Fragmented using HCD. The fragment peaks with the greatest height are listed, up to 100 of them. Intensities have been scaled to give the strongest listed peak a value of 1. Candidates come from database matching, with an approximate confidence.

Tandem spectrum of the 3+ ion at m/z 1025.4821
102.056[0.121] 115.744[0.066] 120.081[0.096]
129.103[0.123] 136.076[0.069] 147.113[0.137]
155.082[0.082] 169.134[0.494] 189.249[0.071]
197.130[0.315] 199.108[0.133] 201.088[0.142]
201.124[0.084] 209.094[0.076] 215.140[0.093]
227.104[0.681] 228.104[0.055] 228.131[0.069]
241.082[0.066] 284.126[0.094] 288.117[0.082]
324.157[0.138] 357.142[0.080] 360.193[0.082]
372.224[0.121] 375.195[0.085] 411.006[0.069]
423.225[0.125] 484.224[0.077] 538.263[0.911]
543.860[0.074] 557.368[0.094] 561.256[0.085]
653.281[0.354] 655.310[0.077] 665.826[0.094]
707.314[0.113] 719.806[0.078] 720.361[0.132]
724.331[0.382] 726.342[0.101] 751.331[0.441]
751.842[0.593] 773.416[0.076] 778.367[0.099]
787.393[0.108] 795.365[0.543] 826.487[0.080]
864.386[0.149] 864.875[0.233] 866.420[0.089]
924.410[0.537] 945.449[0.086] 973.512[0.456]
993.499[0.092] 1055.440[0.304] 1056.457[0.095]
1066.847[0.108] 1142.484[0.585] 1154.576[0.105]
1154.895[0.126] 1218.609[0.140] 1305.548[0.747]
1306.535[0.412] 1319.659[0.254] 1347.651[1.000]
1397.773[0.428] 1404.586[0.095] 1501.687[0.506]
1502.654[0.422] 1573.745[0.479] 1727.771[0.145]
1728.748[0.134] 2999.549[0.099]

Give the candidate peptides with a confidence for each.
AELSYRGPVSGTEPEPVYSMEAADYREA, probability 99%

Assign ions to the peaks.
ion	m/z
y3	375.20
y4	538.26
y5	653.28
y6	724.33
y7	795.37
y8	924.41
y9	1055.44
y10	1142.48
y11	1305.55
y12	1404.59
y13	1501.69
y13++	751.33
y15	1727.77
y15++	864.39
b2	201.09
b6	720.36
b9	973.51
b12	1218.61
b13	1347.65
b15	1573.75
b15++	787.39
y6-NH3	707.31
b13-NH3++	665.83
b15-H2O++	778.37
a13	1319.66
GP internal	155.08
PV-CO internal	169.13
PV internal	197.13
EP-CO internal	199.11
LS internal	201.12
EP-H2O internal	209.09
EP internal	227.10
GTE internal	288.12
PEP internal	324.16
PVY internal	360.19
PEPV internal	423.23
imm E	102.06
imm Y	136.08

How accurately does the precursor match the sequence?
theoretical_mz=1025.4731; error=+8.8 ppm.

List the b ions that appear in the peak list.
b2, b6, b9, b12, b13 and b15.

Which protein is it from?
Src substrate cortactin (CTTN, Q14247), residues 429 to 456.

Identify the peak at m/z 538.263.
m/z 538.263, ion y4, the last 4 residues (YREA), charge 1+.